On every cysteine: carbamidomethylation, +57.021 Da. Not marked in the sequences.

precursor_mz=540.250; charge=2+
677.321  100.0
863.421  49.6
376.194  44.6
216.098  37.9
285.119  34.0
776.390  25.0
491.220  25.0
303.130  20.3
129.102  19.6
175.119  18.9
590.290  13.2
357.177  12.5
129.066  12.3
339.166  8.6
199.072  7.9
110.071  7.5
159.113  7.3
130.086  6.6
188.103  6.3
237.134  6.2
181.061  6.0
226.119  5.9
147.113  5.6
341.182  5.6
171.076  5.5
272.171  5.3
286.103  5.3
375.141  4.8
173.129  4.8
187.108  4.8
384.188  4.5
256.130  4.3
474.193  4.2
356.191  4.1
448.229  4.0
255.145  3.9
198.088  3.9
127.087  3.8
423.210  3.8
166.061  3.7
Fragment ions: 175.119 y1 +R; 376.194 y4 +GGS; 491.220 y5 +D; 590.290 y6 +V; 677.321 y7 +S; 339.166 y7²⁺; 776.390 y8 +V; 863.421 y9 +S; 216.098 b2 +TN; 303.130 b3 +S; 474.193 y5-NH3; 423.210 y9-H2O²⁺; 198.088 b2-H2O; 199.072 b2-NH3; 285.119 b3-H2O; 286.103 b3-NH3; 384.188 b4-H2O; 188.103 a2; 159.113 internal-SV-CO; 187.108 internal-SV
Peptide call: TNSVSVDGGSR picked at isotope +1
Probability correct: 90%
Elemental formula: C41H71N15O19 | Share of listed intensity explained: 76% | Species: Homo sapiens | Order not fixed by the main ion series: T1-N2, G8-S10

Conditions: This one is from Homo sapiens. Recorded for this sample: clinical group: histologically normal; time: adult; material: platelets; extract: SDS-PAGE gel protein fractionation; method: gel fractionation, LTQ Orbitrap Elite; fraction: 15. The sample was digested using trypsin. Peptides were fragmented with HCD.